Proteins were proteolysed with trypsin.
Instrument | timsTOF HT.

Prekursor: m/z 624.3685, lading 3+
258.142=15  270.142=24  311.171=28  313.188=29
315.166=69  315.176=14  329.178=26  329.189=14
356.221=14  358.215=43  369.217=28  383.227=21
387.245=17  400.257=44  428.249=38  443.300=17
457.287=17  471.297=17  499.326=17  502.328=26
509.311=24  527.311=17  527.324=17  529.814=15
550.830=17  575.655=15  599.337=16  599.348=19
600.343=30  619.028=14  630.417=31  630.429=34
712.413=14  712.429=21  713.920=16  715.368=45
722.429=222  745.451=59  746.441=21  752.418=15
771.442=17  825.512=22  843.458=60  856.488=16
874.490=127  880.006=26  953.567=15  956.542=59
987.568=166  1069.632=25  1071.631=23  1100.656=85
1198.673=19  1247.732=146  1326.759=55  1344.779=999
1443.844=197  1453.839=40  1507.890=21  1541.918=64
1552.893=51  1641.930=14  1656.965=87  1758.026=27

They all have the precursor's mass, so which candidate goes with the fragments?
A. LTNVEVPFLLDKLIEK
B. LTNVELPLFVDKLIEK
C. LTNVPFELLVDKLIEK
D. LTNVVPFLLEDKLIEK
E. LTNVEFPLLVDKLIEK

D; LTNVVPFLLEDKLIEK. A count of matched b and y ions gives 9 for A, 9 for B, 9 for C, 17 for D and 9 for E.

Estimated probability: 99%
Marked peaks: 258.142 y2-H2O | 311.171 b3-H2O | 313.188 internal NVV | 315.166 internal TNV | 329.178 b3 | 356.221 internal LLE | 358.215 internal PFL | 400.257 a4 | 428.249 b4 | 471.297 internal PFLL | 499.326 a5 | 502.328 y4 | 509.311 b5-H2O | 527.324 b5 | 550.830 y9²⁺ | 600.343 internal PFLLE | 630.417 y5 | 713.920 y12-NH3²⁺ | 715.368 internal PFLLED | 722.429 y12²⁺ | 745.451 y6 | 771.442 b7 | 856.488 y7-H2O | 874.490 y7 | 987.568 y8 | 1100.656 y9 | 1247.732 y10 | 1326.759 y11-H2O | 1344.779 y11 | 1443.844 y12 | 1656.965 y14 | 1758.026 y15